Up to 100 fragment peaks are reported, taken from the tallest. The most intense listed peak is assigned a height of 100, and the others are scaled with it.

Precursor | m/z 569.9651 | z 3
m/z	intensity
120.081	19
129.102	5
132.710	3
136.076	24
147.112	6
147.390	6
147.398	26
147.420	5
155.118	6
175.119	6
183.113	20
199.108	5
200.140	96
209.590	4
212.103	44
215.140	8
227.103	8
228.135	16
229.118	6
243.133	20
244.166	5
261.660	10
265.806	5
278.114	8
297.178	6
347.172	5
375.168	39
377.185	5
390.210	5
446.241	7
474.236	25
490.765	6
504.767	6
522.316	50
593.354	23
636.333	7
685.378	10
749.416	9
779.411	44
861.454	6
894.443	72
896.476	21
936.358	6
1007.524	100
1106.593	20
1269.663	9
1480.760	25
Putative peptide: NLPNYVLDGEAPHLR - 99%
Modified residues: none | Chemical formula: C76H118N22O23 | Precursor mass error: -0.3 ppm | Matched intensity: 72% | Bonds covered: 9 of 14 | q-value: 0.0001 | Protein match: Protein lethal(2)denticleless (LOC113497112, A0A7E5VVJ0) | Protein positions: 585-599
Peak identities: 136.076 [imm Y], 175.119 [y1+], 200.140 [a2+], 212.103 [internal-PN], 228.135 [b2+], 229.118 [internal-LD], 261.660 [y4++], 278.114 [internal-NY], 297.178 [y5++], 375.168 [internal-PNY], 390.210 [y7++], 474.236 [internal-PNYV], 522.316 [y4+], 593.354 [y5+], 779.411 [y7+], 894.443 [y8+], 1007.524 [y9+], 1106.593 [y10+], 1269.663 [y11+], 1480.760 [y13+]

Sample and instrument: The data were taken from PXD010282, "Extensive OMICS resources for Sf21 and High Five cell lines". Organisms in this study: Spodoptera frugiperda and Trichoplusia ni. Sample details: strain: High Five; material: cells; extract: tryptic peptides, high pH reversed-phase prefractionated; method: MaxQuant Andromeda peak list, HCD FTMS. The enzyme used for digestion was trypsin. The software merged each recognised isotope cluster into one peak at charge 1.